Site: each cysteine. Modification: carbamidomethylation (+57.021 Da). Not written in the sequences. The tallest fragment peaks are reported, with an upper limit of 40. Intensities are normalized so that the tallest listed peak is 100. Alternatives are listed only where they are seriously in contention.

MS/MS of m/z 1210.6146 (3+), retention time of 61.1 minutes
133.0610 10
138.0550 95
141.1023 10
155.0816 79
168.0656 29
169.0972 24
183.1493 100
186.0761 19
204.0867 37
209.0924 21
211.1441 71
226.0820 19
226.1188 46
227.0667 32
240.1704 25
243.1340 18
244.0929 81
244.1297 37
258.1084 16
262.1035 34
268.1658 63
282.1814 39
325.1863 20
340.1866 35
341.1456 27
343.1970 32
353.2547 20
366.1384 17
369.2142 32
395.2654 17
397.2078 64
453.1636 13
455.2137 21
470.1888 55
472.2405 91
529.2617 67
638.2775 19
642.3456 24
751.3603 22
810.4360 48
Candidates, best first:
#1 DKVSSFFSTLKEESQDKPLALPDQEPALGPLEN 0.90
Precursor mass error: +2.0 ppm; Intensity explained: 54%; Bond coverage: 8 of 32
Fragment ions: 472.2405 [y4] | 244.0929 [y2-H2O] | 529.2617 [y5] | 397.2078 [ALPD internal] | 268.1658 [LGP internal] | 470.1888 [PDQE internal] | 810.4360 [y8] | 226.1188 [b2-H2O] | 282.1814 [PLA internal] | 244.1297 [b2] | 340.1866 [PLE internal] | 262.1035 [y2] | 343.1970 [b3] | 341.1456 [PDQ internal] | 642.3456 [y6] | 455.2137 [y4-NH3] | 325.1863 [b3-H2O] | 638.2775 [PDQEPA internal] | 395.2654 [PLAL internal] | 133.0610 [y1]

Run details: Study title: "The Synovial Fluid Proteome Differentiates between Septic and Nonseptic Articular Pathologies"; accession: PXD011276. The sample was obtained from Equus caballus. The sample: material: synovial fluid; health: osteochondrosis; extract: ProteoMiner low-abundance protein enrichment, on-bead tryptic digest. The sample was digested using trypsin. The mass spectrometer used for acquisition was Q Exactive.